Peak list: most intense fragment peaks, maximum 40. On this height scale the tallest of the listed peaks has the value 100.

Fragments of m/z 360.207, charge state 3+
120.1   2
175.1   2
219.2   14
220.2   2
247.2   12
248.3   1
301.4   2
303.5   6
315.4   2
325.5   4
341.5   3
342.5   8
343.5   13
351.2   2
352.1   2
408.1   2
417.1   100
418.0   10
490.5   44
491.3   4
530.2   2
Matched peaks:
| m/z | ion |
|---|---|
| 120.1 | Imm-F |
| 219.2 | a2 |
| 247.2 | b2 |
| 417.1 | y7^2 |
| 490.5 | y8^2 |
Best match: VFLPGFDKR
How sure: 98%
Mods: none | Calculated mass: 1077.5971 Da | Bonds covered: 2 of 8 | From protein: Slr1794 protein (slr1794, P72799) | Protein positions: 307-315 | Organism: Synechocystis sp.

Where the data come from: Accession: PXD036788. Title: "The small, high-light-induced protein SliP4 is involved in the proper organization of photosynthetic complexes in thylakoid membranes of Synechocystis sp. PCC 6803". The sample derives from Synechocystis sp. PCC 6803. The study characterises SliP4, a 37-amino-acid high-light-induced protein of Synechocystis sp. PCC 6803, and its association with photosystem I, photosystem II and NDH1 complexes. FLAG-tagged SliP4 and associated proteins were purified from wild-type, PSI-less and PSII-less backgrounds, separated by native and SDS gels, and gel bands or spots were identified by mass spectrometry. Enzyme used for proteolysis: trypsin. The measurements were made on LTQ Orbitrap Velos. Expect fragment mass errors of up to 0.5 m/z.